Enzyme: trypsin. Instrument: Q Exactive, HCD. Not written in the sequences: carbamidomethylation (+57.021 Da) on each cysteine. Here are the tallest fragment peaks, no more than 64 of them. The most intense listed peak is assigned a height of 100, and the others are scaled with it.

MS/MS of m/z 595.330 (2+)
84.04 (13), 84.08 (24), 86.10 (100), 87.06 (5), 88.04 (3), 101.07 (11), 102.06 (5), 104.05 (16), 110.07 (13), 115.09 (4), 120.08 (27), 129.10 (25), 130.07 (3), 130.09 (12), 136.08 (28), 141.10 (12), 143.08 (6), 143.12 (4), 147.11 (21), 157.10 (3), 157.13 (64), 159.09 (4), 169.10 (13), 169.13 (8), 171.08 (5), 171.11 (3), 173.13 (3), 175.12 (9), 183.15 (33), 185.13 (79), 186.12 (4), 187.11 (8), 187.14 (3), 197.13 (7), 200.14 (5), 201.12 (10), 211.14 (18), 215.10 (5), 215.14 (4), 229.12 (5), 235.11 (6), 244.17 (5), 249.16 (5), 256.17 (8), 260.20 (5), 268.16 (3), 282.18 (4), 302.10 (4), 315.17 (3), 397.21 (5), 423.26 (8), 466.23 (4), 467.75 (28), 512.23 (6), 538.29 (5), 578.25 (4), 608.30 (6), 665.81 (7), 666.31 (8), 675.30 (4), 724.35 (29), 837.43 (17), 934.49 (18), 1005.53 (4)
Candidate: ALAPLGEDYLK (firm, 99%)
Chemical formula: C55H88N12O17
Share of listed intensity explained: 74%
Bond coverage: 8 of 10
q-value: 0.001
Observed mass: 1188.645 Da
Stretches of unproven order: A1-L2, G6-E7
Annotation:
84.04 13 E-H2O immonium
84.08 24 K-NH3 immonium
86.10 100 L/I immonium
87.06 5 ?
88.04 3 D immonium
101.07 11 ?
102.06 5 E immonium
104.05 16 ?
110.07 13 ?
115.09 4 ?
120.08 27 ?
129.10 25 y(1)-H2O
130.07 3 ?
130.09 12 y(1)-NH3
136.08 28 Y immonium
141.10 12 int(AP-CO)
143.08 6 ?
143.12 4 int(LG-CO)
147.11 21 y(1)
157.10 3 ?
157.13 64 a(2)
159.09 4 ?
169.10 13 int(AP)
169.13 8 ?
171.08 5 ?
171.11 3 int(LG)
173.13 3 ?
175.12 9 ?
183.15 33 int(PL-CO)
185.13 79 b(2)
186.12 4 ?
187.11 8 ?
187.14 3 ?
197.13 7 ?
200.14 5 ?
201.12 10 ?
211.14 18 int(PL)
215.10 5 ?
215.14 4 ?
229.12 5 ?
235.11 6 ?
244.17 5 ?
249.16 5 ?
256.17 8 b(3)
260.20 5 y(2)
268.16 3 int(PLG)
282.18 4 int(LAP)
302.10 4 int(GED)
315.17 3 ?
397.21 5 int(PLGE)
423.26 8 y(3)
466.23 4 ?
467.75 28 y(8) 2+
512.23 6 int(PLGED)
538.29 5 y(4)
578.25 4 ?
608.30 6 ?
665.81 7 ?
666.31 8 ?
675.30 4 int(PLGEDY)
724.35 29 y(6)
837.43 17 y(7)
934.49 18 y(8)
1005.53 4 y(9)